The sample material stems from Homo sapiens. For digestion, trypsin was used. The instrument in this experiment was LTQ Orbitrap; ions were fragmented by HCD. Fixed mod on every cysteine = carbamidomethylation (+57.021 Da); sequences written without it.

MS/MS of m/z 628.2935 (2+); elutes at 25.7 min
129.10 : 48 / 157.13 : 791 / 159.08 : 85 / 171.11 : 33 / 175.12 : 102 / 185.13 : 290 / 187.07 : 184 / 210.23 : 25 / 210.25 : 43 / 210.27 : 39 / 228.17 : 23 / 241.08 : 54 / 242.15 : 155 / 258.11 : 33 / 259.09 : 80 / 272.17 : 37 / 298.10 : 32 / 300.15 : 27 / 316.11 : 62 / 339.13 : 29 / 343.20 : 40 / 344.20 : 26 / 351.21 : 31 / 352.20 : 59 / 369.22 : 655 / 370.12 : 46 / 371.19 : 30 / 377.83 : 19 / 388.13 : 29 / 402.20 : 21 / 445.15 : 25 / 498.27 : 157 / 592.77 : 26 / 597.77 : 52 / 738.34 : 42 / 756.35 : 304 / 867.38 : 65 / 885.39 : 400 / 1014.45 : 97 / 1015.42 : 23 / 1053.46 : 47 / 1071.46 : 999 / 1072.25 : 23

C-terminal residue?
R (arginine).

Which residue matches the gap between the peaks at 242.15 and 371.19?
The distance between the peaks is 129.04, which fits the residue mass of glutamate (E), 129.04.

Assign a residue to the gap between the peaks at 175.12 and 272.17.
Observed difference: 97.05. Matching residue: proline (P). Residue mass: 97.05.

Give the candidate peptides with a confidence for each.
ALGEEEEEPPR [0.99]

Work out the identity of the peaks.
- a2, 157.13
- GE-CO internal, 159.08
- LG internal, 171.11
- y1, 175.12
- b2, 185.13
- GE internal, 187.07
- EE-H2O internal, 241.08
- b3, 242.15
- EE internal, 259.09
- y2, 272.17
- GEE-H2O internal, 298.10
- LGE internal, 300.15
- GEE internal, 316.11
- a4, 343.20
- y3-H2O, 351.21
- y3-NH3, 352.20
- y3, 369.22
- EEE-H2O internal, 370.12
- b4, 371.19
- EEE internal, 388.13
- y4, 498.27
- y10++, 592.77
- y6-H2O, 738.34
- y6, 756.35
- y7-H2O, 867.38
- y7, 885.39
- y8, 1014.45
- y9-H2O, 1053.46
- y9, 1071.46